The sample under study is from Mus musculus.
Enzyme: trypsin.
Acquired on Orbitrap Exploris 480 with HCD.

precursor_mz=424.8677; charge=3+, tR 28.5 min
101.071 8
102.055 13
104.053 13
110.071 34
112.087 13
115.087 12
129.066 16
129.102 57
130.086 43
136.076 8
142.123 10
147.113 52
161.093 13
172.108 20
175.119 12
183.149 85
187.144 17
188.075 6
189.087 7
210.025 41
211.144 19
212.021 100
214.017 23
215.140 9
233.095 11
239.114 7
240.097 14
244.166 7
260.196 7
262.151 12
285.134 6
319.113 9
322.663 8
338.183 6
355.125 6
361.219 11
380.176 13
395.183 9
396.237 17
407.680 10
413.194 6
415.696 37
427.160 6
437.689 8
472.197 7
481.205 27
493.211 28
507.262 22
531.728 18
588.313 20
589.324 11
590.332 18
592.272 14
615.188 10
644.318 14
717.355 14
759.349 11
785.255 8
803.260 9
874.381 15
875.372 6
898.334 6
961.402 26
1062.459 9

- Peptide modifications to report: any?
  Yes, this peptide has carbamidomethylation on C8.

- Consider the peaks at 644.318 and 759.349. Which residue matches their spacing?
  Measured gap 115.031 versus residue mass 115.027: a match to aspartate (D).

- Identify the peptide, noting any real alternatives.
  - PLTSDDHC(+57.02)SLK	99%

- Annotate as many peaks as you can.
  a2: 183.149
y1-H2O: 129.102
y1: 147.113
y1-NH3: 130.086
Imm-H: 110.071
y8²⁺: 481.205
y8: 961.402
y4: 507.262
b2: 211.144
y9²⁺: 531.728
y7: 874.381
y5: 644.318
y6²⁺: 380.176
y6: 759.349
y9: 1062.459
y7²⁺: 437.689
y5²⁺: 322.663
y2: 260.196
y8-H2O²⁺: 472.197